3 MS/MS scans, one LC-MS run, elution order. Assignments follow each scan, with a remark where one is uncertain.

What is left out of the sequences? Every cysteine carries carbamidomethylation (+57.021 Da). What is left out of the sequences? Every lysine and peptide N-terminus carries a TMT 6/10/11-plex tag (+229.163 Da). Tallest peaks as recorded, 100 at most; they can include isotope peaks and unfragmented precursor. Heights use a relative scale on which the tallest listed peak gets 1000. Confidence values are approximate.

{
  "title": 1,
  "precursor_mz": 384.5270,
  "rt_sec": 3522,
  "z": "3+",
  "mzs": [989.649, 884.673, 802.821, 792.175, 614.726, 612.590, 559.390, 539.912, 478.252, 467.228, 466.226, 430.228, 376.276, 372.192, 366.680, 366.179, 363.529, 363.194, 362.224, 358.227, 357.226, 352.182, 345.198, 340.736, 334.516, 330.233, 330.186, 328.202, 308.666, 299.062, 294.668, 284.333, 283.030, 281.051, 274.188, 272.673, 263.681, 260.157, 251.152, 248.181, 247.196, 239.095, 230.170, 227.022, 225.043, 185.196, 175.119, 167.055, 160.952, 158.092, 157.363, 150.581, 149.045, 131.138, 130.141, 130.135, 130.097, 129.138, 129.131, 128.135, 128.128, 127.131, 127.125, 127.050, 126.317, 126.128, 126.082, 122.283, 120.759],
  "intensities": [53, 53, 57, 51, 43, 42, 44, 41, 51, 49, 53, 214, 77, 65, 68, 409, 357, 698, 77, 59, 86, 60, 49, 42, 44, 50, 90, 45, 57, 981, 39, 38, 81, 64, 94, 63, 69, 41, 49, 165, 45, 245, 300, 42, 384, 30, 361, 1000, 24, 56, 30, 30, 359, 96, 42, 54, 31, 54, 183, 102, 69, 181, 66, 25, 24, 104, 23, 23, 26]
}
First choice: DRDDM(+15.99)VR (moderate, 80%); else none of these (very low, 20%)
Peaks accounted for:
126.128	reporter
127.125	reporter
127.131	reporter
128.128	reporter
128.135	reporter
129.131	reporter
129.138	reporter
130.135	reporter
130.141	reporter
131.138	reporter
158.092	y1-NH3
175.119	y1
230.170	cleaved tag
251.152	b2 2+
274.188	y2
308.666	b3 2+
345.198	b1
357.226	y3-CH4SO
363.194	p-CH4SO 3+
363.529	p-CH4SO 3+ M+1
366.179	b4 2+
366.680	b4 2+ M+1

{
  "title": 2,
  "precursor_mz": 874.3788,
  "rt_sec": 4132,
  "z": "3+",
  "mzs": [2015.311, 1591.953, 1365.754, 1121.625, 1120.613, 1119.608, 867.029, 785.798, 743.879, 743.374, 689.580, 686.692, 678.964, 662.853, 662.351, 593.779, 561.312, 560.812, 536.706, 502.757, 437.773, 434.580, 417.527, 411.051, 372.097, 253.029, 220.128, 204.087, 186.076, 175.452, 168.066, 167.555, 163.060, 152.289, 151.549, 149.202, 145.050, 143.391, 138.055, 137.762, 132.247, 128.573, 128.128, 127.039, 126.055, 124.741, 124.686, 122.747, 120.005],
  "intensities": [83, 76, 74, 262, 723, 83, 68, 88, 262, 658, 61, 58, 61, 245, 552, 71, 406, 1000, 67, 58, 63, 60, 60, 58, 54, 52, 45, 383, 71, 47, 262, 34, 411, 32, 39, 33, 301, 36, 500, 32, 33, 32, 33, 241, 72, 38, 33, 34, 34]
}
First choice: no reliable match

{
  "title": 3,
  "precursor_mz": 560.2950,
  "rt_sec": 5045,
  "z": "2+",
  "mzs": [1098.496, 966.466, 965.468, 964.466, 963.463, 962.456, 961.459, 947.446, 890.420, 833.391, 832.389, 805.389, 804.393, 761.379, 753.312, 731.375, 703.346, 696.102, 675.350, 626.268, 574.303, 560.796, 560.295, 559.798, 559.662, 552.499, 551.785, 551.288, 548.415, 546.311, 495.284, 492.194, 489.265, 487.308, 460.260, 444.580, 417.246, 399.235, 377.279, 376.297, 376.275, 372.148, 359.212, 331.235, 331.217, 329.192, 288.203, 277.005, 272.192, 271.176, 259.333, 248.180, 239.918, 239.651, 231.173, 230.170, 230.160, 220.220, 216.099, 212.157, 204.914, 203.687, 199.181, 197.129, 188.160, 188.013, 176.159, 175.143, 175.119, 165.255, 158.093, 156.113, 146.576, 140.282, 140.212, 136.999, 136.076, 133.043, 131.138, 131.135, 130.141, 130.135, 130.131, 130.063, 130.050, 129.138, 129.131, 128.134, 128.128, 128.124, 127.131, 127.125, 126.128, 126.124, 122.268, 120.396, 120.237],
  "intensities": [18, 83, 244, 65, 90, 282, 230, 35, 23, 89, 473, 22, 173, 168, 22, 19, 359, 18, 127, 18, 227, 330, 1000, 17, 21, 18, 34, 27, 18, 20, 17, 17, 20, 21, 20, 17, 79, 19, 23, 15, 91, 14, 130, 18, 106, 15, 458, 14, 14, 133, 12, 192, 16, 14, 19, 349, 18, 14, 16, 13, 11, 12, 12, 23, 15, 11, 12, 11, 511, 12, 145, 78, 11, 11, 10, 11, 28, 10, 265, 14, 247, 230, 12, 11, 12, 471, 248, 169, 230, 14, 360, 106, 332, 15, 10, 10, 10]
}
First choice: ETNEELR (high, 85%); else none of these (very low, 15%)
Bonds covered: 6 of 6
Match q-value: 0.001
Source protein: Protein Hook homolog 1 (HOOK1, Q9UJC3)
Peaks accounted for:
126.124	reporter
126.128	reporter
127.125	reporter
127.131	reporter
128.124	reporter
128.128	reporter
128.134	reporter
129.131	reporter
129.138	reporter
130.131	reporter
130.135	reporter
130.141	reporter
131.135	reporter
131.138	reporter
158.093	y1-NH3
175.119	y1
216.099	internal TN
230.170	cleaved tag
231.173	cleaved tag M+1
271.176	y2-NH3
288.203	y2
331.217	a1
359.212	b1
399.235	y3-H2O
417.246	y3
460.260	b2
546.311	a3
551.288	p-H2O 2+
551.785	p-NH3 2+
560.295	p 2+
560.796	p 2+ M+1
574.303	b3
675.350	a4
703.346	b4
761.379	y6
804.393	a5
805.389	a5 M+1
832.389	b5
833.391	b5 M+1

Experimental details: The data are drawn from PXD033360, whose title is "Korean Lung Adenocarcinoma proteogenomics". The sample material stems from Homo sapiens. Conditions of this sample: material: lung tissue; clinical group: never-smoker lung adenocarcinoma without EGFR or ALK alteration; extract: tryptic peptides, high-pH reversed-phase fraction, global proteome; fraction: 18. Protease used: trypsin. The fragmentation method was HCD, and the measurements were made on Q Exactive.